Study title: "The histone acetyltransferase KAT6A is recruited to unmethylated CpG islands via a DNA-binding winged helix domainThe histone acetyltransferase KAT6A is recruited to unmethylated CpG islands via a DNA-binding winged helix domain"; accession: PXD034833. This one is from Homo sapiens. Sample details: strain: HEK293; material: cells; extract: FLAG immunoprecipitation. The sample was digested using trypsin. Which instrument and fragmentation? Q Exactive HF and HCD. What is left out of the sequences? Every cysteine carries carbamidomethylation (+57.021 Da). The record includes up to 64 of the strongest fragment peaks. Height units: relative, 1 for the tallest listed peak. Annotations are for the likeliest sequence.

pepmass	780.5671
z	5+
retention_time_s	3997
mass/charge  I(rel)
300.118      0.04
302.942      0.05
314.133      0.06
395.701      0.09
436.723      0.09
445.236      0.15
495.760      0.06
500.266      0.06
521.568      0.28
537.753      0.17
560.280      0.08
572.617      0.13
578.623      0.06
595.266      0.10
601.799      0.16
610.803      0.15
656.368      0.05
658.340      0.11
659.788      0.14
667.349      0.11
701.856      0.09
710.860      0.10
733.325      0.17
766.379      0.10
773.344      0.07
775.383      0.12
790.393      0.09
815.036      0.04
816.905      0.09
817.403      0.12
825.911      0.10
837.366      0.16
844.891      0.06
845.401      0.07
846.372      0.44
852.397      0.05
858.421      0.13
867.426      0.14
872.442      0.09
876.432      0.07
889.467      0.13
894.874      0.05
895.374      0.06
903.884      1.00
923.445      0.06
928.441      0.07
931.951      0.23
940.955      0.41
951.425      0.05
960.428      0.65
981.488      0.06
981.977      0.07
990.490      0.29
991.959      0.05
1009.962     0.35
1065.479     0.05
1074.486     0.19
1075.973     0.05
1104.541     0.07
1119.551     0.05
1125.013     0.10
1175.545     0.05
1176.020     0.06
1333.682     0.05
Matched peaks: b7²⁺ = 395.701 | y7²⁺ = 436.723 | b8²⁺ = 445.236 | b9²⁺ = 495.760 | y4 = 500.266 | y13³⁺ = 521.568 | y9²⁺ = 537.753 | b10²⁺ = 560.280 | y10²⁺ = 595.266 | b11-H2O²⁺ = 601.799 | b11²⁺ = 610.803 | y5 = 656.368 | b12-H2O²⁺ = 658.340 | y11²⁺ = 659.788 | b12²⁺ = 667.349 | b13-H2O²⁺ = 701.856 | b13²⁺ = 710.860 | y12²⁺ = 733.325 | b14-H2O²⁺ = 766.379 | y13-NH3²⁺ = 773.344 | b14²⁺ = 775.383 | b7 = 790.393 | b15-H2O²⁺ = 816.905 | b15-NH3²⁺ = 817.403 | b15²⁺ = 825.911 | y14-H2O²⁺ = 837.366 | y14²⁺ = 846.372 | b16-H2O²⁺ = 867.426 | y7 = 872.442 | b16²⁺ = 876.432 | b8 = 889.467 | y15-H2O²⁺ = 894.874 | y15-NH3²⁺ = 895.374 | y15²⁺ = 903.884 | b17-H2O²⁺ = 931.951 | b17²⁺ = 940.955 | y16-H2O²⁺ = 951.425 | y16²⁺ = 960.428 | b18-H2O²⁺ = 981.488 | b18-NH3²⁺ = 981.977 | b18²⁺ = 990.490 | y17²⁺ = 1009.962 | y18-H2O²⁺ = 1065.479 | b20²⁺ = 1104.541 | b10 = 1119.551 | y19²⁺ = 1125.013 | b12 = 1333.682
Leading candidate: KHHNSSVVTETISETTEVLDEPFEDSDSERPMPR
Match probability: 99%
Close rivals: none
Calculated mass: 3897.7963 Da | Precursor mass error: +0.7 ppm | Explained intensity: 86% | Bond coverage: 22 of 33 | From protein: Histone acetyltransferase KAT6A (KAT6A, Q92794) | Position in protein: 1027-1060 | Protein's organism: Homo sapiens | Stretches of unproven order: K1-V7, S26-D27, S28-E29, P31-R34